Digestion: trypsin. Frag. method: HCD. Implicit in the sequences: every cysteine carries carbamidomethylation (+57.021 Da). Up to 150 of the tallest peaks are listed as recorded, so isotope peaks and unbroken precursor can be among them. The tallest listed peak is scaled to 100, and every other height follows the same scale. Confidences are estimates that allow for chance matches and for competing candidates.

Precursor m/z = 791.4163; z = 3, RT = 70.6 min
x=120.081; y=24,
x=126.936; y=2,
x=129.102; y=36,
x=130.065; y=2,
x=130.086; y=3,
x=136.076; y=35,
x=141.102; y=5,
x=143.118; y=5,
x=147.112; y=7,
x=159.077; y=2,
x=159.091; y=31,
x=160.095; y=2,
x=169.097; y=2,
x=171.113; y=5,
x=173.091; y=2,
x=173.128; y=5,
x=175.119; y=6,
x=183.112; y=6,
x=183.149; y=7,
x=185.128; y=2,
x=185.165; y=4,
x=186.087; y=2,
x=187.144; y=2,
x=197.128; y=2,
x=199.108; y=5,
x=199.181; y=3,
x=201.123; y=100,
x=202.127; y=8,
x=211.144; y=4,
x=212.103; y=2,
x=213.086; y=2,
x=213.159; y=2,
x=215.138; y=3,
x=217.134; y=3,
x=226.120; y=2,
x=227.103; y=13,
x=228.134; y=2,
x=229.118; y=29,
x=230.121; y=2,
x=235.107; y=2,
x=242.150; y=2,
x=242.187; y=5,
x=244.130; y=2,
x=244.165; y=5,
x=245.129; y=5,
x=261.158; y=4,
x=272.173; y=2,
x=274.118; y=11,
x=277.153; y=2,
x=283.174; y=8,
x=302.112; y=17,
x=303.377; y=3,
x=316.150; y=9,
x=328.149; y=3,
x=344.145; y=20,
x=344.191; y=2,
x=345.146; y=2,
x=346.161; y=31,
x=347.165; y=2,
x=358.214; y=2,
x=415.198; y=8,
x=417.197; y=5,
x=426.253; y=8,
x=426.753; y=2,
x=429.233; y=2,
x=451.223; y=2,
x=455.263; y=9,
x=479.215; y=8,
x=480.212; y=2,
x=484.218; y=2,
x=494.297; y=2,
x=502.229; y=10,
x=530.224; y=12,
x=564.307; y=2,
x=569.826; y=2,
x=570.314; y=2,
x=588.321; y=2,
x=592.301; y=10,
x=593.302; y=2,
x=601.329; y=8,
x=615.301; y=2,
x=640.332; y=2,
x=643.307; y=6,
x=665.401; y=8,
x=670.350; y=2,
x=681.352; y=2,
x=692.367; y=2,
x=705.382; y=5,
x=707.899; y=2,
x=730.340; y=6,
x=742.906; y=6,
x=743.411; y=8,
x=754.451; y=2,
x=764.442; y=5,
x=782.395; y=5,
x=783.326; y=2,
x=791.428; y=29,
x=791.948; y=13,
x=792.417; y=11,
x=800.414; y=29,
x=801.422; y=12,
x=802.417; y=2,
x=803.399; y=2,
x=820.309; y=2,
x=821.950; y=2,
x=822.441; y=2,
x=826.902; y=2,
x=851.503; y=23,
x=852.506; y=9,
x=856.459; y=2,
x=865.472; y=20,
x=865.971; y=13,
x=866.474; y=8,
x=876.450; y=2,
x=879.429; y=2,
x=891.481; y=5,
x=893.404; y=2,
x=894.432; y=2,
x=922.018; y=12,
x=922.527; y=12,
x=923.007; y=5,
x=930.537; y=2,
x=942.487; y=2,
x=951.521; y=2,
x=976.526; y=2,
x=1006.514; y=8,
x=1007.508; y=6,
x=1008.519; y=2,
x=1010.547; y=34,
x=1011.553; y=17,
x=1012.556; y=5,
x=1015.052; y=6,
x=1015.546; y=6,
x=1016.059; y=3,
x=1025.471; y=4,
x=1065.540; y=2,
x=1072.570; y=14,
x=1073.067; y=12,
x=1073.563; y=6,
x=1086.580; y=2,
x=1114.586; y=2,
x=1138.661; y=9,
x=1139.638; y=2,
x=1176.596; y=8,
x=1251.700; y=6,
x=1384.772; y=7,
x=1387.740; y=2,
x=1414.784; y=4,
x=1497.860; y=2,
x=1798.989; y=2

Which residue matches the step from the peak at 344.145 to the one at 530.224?
Taking the difference yields 186.079, in agreement with tryptophan (W), residue mass 186.079.

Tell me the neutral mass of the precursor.
2371.227 Da, which is the difference m/z − 1.00728 multiplied by 3.

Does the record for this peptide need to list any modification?
None.

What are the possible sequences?
* DIDWLSDIYLKPLPGKTAPET [99%]

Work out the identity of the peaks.
346.16 [y3]; 417.20 [y4]; 800.41 [y8]; 1010.55 [y10]; 569.83 [y11²⁺]; 1414.78 [y13]; 707.90 [y13²⁺]; 764.44 [y14²⁺]; 821.95 [y15²⁺]; 865.47 [y16²⁺]; 922.02 [y17²⁺]; 1015.05 [y18²⁺]; 1072.57 [y19²⁺]; 229.12 [b2]; 344.15 [b3]; 530.22 [b4]; 643.31 [b5]; 730.34 [b6]; 328.15 [y3-H2O]; 856.46 [y16-H2O²⁺]; 201.12 [a2]; 316.15 [a3]; 502.23 [a4]; 141.10 [int. AP-CO]; 169.10 [int. AP]; 173.09 [int. TA]; 183.15 [int. PL-CO]; 199.11 [int. PE-CO]; 211.14 [int. PL]; 227.10 [int. PE]; 242.19 [int. LK]; 274.12 [int. DW-CO]; 277.15 [int. IY]; 283.17 [int. PGK]; 302.11 [int. DW]; 415.20 [int. IDW]; 429.23 [int. LSDI]; 455.26 [int. PGKTA]; 479.22 [int. SDIY]; 136.08 [imm Y]; 159.09 [imm W]; 160.10 [imm W 13C]; 202.13 [a2 13C]; 230.12 [b2 13C]; 345.15 [b3 13C]; 347.17 [y3 13C]; 801.42 [y8 13C]; 865.97 [y16²⁺ 13C]; 866.47 [y16²⁺ 13C2]; 922.53 [y17²⁺ 13C]; 1011.55 [y10 13C]; 1012.56 [y10 13C2]; 1015.55 [y18²⁺ 13C]; 1073.07 [y19²⁺ 13C]; 1073.56 [y19²⁺ 13C2]

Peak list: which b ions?
b2, b3, b4, b5 and b6.

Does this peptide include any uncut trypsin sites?
Number missed: 1, directly after K16.

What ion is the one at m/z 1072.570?
m/z: 1072.570 | Ion: y19²⁺ | Description: the last 19 residues (DWLSDIYLKPLPGKTAPET), charge 2+

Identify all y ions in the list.
y3, y4, y8, y10, y11, y13, y14, y15, y16, y17, y18 and y19.